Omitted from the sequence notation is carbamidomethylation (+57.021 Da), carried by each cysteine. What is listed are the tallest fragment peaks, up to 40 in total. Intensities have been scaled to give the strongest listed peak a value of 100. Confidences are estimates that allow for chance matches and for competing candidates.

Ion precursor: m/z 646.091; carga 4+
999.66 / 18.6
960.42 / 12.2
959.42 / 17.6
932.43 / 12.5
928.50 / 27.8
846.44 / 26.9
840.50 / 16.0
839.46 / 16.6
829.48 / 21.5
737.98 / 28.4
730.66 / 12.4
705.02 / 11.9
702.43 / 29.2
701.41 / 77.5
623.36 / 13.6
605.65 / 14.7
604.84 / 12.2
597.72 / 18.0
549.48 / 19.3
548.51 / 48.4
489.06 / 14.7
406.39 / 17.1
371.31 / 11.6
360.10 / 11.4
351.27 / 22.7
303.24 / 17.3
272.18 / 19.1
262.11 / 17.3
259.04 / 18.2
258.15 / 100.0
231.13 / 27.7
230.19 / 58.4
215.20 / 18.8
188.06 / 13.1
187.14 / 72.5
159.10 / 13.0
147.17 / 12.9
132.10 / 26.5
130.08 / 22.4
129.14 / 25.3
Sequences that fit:
1. AWITEELKANPETVAVQPWDRK: strong
Chemical formula: C117H181N31O35 | Calculated mass: 2580.3336 Da | Explained intensity: 47% | Bond coverage: 8 of 21 | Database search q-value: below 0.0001 | Protein: 3-hydroxyacyl-CoA dehydrogenase (MSMEG_5720, A0R465) | Residues: 203-224 | Order not shown by the fragments: A1-W2, T4-V14, P18-D20
Fragment annotation:
258.15  b(2)+
701.41  y(5)+
230.19  a(2)+
702.43  y(5)+ M+1
737.98  y(19)+++
928.50  y(7)+
129.14  y(1)-H2O+
351.27  y(5)++
829.48  y(6)+
999.66  y(8)+
303.24  y(2)+
159.10  imm(W)
147.17  y(1)+
371.31  b(3)+

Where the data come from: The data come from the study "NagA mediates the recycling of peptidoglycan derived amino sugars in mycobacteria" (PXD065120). The sample derives from Mycolicibacterium smegmatis. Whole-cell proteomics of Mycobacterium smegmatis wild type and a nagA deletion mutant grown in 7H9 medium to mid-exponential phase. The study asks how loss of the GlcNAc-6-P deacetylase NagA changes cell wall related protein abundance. Experimental condition: material: whole cells; medium: Middlebrook 7H9; time: mid-exponential phase (OD600 0.8); genotype: wild type. Protein digestion was performed with trypsin. MS used: Orbitrap Fusion. Fragment m/z values are accurate only to about 0.5.